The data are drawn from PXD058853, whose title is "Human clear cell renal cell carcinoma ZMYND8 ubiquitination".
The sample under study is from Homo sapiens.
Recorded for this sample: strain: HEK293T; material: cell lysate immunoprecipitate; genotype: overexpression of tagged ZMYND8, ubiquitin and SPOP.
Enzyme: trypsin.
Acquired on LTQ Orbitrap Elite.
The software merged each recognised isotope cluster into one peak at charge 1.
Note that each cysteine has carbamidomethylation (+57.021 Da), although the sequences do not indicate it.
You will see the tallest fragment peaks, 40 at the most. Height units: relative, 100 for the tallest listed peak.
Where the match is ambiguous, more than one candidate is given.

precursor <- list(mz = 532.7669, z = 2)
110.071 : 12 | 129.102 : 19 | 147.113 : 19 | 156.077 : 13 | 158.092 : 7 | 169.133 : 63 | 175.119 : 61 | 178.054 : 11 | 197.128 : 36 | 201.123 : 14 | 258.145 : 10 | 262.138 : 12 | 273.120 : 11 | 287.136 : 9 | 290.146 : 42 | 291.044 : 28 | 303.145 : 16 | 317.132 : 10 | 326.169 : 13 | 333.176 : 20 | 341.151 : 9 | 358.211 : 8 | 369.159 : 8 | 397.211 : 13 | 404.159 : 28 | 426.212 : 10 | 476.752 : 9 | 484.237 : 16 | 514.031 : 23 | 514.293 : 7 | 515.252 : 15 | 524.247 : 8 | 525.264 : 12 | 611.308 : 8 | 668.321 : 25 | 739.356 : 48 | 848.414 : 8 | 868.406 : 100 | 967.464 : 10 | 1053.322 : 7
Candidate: PVEAGGQHGGR (prob. 99%)
Elemental formula: C43H69N17O15 | Intensity explained: 53% | Backbone bonds with an ion: 6 of 10 | Protein match: Protein CASC3 (CASC3, O15234) | Organism: Homo sapiens | Stretches of unproven order: G6-G10
Annotation: 110.07 Imm-H | 158.09 y1-17 | 169.13 a2 | 175.12 y1 | 197.13 b2 | 326.17 b3 | 397.21 b4 | 484.24 y10^2 | 524.25 precursor-17^2 | 611.31 y6 | 668.32 y7 | 739.36 y8 | 868.41 y9 | 967.46 y10